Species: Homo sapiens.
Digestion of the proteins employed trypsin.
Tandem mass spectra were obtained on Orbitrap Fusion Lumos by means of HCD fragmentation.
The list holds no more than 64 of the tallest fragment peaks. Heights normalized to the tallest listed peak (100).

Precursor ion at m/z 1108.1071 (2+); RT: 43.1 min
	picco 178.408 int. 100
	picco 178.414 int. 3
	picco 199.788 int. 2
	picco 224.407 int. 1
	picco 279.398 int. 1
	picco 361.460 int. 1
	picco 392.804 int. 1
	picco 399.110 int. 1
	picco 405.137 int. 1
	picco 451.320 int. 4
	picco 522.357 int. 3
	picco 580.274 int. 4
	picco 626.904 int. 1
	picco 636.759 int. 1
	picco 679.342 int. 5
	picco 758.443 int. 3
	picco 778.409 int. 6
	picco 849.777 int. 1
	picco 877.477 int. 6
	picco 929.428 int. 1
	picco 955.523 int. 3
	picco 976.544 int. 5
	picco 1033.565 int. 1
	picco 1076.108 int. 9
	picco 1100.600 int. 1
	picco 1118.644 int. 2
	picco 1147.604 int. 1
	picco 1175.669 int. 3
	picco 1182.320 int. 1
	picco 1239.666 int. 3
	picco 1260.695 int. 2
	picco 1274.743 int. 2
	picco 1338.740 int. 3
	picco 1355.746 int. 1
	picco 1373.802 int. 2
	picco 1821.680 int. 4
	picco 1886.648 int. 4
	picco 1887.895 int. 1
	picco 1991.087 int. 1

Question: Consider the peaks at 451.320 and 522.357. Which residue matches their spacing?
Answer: Difference 71.037, in line with alanine (A) (residue mass 71.037).

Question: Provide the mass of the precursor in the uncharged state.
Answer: The value is 2214.200 Da, the product of (m/z − 1.00728) and 2.

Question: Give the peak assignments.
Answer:
y1 +K(tmtpro) 451.320
y2 +A 522.357
y7 955.523
y11 1239.666
y12 +V 1338.740
b2 +(tmtpro)-C(cam)D 580.274
b3 +V 679.342
b4 +V 778.409
b5 +V 877.477
b6 +V 976.544
b7 +G 1033.565
b9 +GG 1147.604
b10 +I 1260.695
y10-CH4SO 1118.644
y11-CH4SO 1175.669
y12-CH4SO 1274.743
y13-CH4SO 1373.802
p-CH4SO^2 1076.108

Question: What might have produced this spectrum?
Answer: {"(tmtpro)-C(cam)DVVVVGGGISGM(ox)AAAK(tmtpro)": "very strong"}

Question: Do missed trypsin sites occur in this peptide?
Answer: No missed sites.

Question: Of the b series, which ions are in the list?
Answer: b2, b3, b4, b5, b6, b7, b9 and b10.